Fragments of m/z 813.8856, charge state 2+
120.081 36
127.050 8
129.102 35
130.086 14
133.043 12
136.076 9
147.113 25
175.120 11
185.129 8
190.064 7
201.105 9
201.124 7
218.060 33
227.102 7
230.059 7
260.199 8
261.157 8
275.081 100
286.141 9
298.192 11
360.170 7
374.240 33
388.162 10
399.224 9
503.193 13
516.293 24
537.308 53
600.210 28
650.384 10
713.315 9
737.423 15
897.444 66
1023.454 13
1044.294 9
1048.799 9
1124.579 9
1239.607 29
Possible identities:
* C(cam)GGLDNIC(cam)SIYNLK (prob. 99%)
PTMs: carbamidomethylation on C1 and carbamidomethylation on C8; Molecular formula: C68H111N19O23S2; Monoisotopic mass: 1625.7542 Da; Precursor error: +1.5 ppm; Bonds covered: 11 of 13; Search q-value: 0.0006; Precursor neutral mass: 1625.757 Da; Peptide ends: one end was not made by the enzyme; Residues the ladder does not order: C1-G2, N6-I7
Peak assignments: 147.113 y1; 260.199 y2; 374.240 y3; 537.308 y4; 650.384 y5; 737.423 y6; 897.444 y7; 1124.579 y9; 1239.607 y10; 218.060 b2; 275.081 b3; 388.162 b4; 503.193 b5; 129.102 y1-H2O; 130.086 y1-NH3; 600.210 b6-NH3; 133.043 a1; 190.064 a2; 360.170 a4; 201.124 internal SI; 286.141 internal GLD; 136.076 imm. Y

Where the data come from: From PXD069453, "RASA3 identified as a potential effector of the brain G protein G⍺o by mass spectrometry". The sample is from Mus musculus. Sample details: material: whole brain lysate immunoprecipitate; treatment: anti-Gαo IP, GDP; dose: 100 µM nucleotide; extract: gel plug in-gel tryptic digest. The digestion used trypsin. Analysis was carried out on Q Exactive Plus.